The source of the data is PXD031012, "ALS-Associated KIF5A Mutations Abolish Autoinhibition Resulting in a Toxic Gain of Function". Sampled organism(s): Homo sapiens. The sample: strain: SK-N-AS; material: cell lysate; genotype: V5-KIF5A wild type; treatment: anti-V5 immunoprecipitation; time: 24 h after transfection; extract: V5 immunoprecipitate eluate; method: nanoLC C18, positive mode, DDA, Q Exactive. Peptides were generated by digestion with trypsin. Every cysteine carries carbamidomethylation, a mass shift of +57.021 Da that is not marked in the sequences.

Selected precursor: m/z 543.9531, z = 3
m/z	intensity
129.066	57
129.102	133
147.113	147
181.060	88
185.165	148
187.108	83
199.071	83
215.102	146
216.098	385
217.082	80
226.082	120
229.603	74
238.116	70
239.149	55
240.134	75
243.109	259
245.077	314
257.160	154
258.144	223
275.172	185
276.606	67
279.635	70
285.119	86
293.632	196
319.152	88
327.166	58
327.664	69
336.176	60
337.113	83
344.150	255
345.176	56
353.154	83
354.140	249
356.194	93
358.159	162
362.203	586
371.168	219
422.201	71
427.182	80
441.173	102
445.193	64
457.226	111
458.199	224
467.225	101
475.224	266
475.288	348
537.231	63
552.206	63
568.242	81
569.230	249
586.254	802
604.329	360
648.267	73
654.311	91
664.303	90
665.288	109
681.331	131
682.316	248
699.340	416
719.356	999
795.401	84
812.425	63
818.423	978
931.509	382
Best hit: SQQNQLLVDELSQK (firm)
Molecular formula: C68H116N20O26; Monoisotopic mass: 1628.8370 Da; Error: +0.3 ppm; Bond coverage: 11 of 13; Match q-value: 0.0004; Protein match: Kinesin heavy chain isoform 5A (KIF5A, Q12840); Position in protein: 509-522; Measured neutral mass: 1628.837 Da
Ion assignments: {"y1+": 147.113, "y2+": 275.172, "y3+": 362.203, "y4+": 475.288, "y5+": 604.329, "y6+": 719.356, "y7+": 818.423, "y8+": 931.509, "b2+": 216.098, "b4+": 458.199, "b5+": 586.254, "b6+": 699.340, "b7+": 812.425, "y1-H2O+": 129.102, "y2-H2O+": 257.160, "y2-NH3+": 258.144, "y3-NH3+": 345.176, "b2-NH3+": 199.071, "b4-NH3+": 441.173, "b5-H2O+": 568.242, "b5-NH3+": 569.230, "b6-H2O+": 681.331, "b6-NH3+": 682.316, "b7-NH3+": 795.401, "internal VD-CO": 187.108, "internal VD": 215.102, "internal DE-CO": 217.082, "internal QN": 243.109, "internal DE": 245.077, "internal NQL": 356.194, "internal DEL": 358.159, "internal QQN": 371.168, "internal DELS": 445.193, "internal LVDE": 457.226}